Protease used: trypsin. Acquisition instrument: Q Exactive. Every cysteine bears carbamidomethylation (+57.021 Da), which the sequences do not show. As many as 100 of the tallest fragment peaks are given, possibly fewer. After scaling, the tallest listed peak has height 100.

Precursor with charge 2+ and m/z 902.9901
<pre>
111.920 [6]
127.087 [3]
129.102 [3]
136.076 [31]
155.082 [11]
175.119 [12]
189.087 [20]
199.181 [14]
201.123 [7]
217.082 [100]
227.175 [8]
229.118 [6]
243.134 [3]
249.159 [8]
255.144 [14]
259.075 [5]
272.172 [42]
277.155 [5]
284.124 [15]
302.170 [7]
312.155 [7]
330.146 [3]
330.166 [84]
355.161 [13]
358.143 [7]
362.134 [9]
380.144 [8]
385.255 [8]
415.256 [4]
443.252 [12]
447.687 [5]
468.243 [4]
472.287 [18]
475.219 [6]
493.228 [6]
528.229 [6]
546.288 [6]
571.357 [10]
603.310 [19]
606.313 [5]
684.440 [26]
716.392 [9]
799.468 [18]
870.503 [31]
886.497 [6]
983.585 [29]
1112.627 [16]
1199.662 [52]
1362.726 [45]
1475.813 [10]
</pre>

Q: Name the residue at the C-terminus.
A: Arginine [R].

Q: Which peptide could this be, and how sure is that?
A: SEIIYSEIADLVSIPR 99%

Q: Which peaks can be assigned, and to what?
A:
- imm(Y), 136.076
- y1, 175.119
- a2, 189.087
- internal II-CO, 199.181
- internal SI, 201.123
- b2, 217.082
- internal II, 227.175
- internal DL, 229.118
- internal EI, 243.134
- internal IY-CO, 249.159
- y2-NH3, 255.144
- y2, 272.172
- internal IY, 277.155
- a3, 302.170
- b3-H2O, 312.155
- b3, 330.166
- internal YSE-H2O, 362.134
- internal YSE, 380.144
- y3, 385.255
- a4, 415.256
- b4, 443.252
- y4, 472.287
- internal IYSE, 493.228
- y5, 571.357
- b5, 606.313
- y6, 684.440
- y7, 799.468
- y8, 870.503
- y9, 983.585
- y10, 1112.627
- y11, 1199.662
- y12, 1362.726
- y13, 1475.813

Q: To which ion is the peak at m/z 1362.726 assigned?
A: The peak at m/z 1362.726 belongs to y12, i.e. the last 12 residues (YSEIADLVSIPR), charge 1+.